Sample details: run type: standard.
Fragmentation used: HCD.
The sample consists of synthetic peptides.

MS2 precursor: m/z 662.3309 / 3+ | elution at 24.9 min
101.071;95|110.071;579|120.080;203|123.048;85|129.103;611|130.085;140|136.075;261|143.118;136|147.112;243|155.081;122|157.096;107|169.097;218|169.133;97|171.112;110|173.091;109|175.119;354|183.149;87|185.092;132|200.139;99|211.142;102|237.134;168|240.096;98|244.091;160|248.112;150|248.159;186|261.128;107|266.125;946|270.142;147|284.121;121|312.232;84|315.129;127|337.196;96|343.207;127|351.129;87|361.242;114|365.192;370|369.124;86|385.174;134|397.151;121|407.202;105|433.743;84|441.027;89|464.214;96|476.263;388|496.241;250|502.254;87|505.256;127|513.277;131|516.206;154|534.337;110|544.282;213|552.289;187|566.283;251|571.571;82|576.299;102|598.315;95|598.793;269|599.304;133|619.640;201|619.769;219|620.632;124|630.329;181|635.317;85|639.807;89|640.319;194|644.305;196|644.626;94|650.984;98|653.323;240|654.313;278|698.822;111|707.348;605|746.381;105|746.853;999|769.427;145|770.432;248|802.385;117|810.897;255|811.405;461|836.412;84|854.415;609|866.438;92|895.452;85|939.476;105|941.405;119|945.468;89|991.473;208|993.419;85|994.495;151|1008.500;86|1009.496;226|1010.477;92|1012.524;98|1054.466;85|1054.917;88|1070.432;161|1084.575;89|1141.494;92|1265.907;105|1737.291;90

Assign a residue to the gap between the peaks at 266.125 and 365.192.
The residue mass of valine (V) is 99.068, which matches the gap of 99.067.

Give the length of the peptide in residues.
The peptide is 18 residues long.

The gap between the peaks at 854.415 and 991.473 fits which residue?
A difference of 137.058 is observed; it matches histidine (H), residue mass 137.059.

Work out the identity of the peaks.
175.119 [y1], 343.207 [y3], 544.282 [y5], 707.348 [y6], 854.415 [y7], 991.473 [y8], 496.241 [y8^2+], 746.853 [y13^2+], 810.897 [y14^2+], 619.640 [y16^3+], 266.125 [b3], 365.192 [b4], 566.283 [b11^2+], 836.412 [y7-H2O], 802.385 [y14-NH3^2+], 248.112 [b3-H2O], 476.263 [b5-NH3], 630.329 [b7-NH3], 101.071 [a2], 337.196 [a4], 155.081 [PG internal], 169.097 [PA internal], 237.134 [HV internal], 110.071 [imm H], 120.080 [imm F], 136.075 [imm Y], 811.405 [y14^2+ 13C]

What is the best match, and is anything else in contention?
* GAHVKPGFAEHFYSNPAR (prob. 99%)